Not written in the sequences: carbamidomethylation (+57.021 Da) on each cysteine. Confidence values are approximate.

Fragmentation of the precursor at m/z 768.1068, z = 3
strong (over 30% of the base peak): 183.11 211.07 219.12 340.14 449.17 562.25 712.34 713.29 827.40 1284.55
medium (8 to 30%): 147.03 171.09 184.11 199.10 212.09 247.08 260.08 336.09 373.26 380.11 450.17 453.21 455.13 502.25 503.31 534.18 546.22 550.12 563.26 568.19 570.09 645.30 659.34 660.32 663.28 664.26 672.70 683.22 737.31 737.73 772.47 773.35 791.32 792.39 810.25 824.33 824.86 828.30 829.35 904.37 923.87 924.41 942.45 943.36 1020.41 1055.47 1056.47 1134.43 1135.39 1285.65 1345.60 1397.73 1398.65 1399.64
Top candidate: VFPIPTHLLTQLDDPIEIIK (very high, 99%)
Calculated mass: 2301.2984 Da
Error: +0.1 ppm
Explained intensity: 44%
Backbone bonds with an ion: 14 of 19
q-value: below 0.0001
Protein: F420-0:Gamma-glutamyl ligase (Tery_4381, Q10WK3)
Residues: 185-204
Fragment matches: 147.03 y(1) | 219.12 a(2) | 247.08 b(2) | 260.08 y(2) | 373.26 y(3) | 453.21 b(8)++ | 502.25 y(4) | 550.12 y(14)+++ | 712.34 y(6) | 713.29 y(6) 13C | 792.39 b(7) | 824.86 y(14)++ | 827.40 y(7) | 828.30 y(7) 13C | 923.87 y(16)++ | 924.41 y(8)-H2O | 942.45 y(8) | 943.36 y(8) 13C | 1055.47 y(9) | 1056.47 y(9) 13C | 1284.55 y(11) | 1285.65 y(11) 13C | 1397.73 y(12)

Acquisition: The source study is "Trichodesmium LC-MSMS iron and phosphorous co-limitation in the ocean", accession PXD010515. Organism: Trichodesmium erythraeum IMS101. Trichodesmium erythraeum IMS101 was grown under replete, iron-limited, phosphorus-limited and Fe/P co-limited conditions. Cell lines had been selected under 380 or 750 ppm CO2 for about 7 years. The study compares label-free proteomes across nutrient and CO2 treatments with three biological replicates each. The sample: strain: IMS101. Proteins were proteolysed with trypsin. Run on Orbitrap Fusion. Fragment masses are of low resolution, good to about 0.5 m/z.